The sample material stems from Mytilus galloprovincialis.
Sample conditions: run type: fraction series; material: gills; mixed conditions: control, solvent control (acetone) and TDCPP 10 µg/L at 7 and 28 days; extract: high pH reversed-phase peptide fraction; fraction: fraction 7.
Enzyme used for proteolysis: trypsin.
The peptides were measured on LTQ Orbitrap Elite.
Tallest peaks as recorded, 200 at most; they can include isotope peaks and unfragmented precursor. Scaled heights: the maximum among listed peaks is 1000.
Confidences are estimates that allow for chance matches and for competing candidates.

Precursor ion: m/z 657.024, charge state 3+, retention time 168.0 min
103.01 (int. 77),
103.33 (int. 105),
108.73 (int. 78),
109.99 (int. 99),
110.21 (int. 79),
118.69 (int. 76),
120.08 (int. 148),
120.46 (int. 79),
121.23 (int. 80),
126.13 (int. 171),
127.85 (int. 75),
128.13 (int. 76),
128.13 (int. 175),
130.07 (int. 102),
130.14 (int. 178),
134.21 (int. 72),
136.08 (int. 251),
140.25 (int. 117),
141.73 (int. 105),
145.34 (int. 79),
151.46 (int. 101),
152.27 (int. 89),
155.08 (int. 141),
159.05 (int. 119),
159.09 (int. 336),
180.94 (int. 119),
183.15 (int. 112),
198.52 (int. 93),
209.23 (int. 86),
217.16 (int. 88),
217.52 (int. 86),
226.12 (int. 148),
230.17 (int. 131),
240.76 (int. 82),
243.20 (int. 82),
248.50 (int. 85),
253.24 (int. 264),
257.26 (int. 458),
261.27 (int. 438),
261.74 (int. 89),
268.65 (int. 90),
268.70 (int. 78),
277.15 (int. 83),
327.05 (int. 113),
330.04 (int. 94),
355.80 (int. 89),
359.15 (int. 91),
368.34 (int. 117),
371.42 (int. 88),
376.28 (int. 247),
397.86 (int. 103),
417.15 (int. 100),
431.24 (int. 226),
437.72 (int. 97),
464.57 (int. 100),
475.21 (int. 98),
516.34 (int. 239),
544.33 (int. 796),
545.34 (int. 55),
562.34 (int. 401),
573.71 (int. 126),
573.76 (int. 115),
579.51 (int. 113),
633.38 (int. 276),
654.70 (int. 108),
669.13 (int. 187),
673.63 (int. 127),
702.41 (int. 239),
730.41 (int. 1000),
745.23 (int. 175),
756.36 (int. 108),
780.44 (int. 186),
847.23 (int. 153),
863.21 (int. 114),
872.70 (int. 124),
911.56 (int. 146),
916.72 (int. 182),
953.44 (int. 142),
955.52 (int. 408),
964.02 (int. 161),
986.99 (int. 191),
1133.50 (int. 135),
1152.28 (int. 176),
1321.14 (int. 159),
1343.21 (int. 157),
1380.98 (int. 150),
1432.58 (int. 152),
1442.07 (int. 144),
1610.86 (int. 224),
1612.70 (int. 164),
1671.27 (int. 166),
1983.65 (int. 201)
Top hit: (+229.16)-SNLWPGAYAFAADK(+229.16)
Match probability: 99%
Runners-up: none in contention
Mods: a TMT 6/10/11-plex tag on the N-terminus and a TMT 6/10/11-plex tag on K14 | Molecular formula: C87[13C]8H139N19[15N]2O24 | Monoisotopic mass: 1968.0511 Da | Share of listed intensity explained: 38% | Bonds covered: 8 of 13 | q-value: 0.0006 | Source protein: Radial spoke head protein 4A (MGAL_10B056313, A0A8B6FT60) | Residues: 441-454 | Measured neutral mass: 1968.050 Da
Peak assignments:
mz,ion
120.08,imm F
126.13,reporter
128.13,reporter
128.13,reporter
130.14,reporter
136.08,imm Y
159.09,imm W
226.12,internal PGA
230.17,whole tag
376.28,y1
431.24,b2
516.34,a3
544.33,b3
545.34,b3 isotope
562.34,y3
633.38,y4
702.41,a4
730.41,b4
780.44,y5
955.52,b7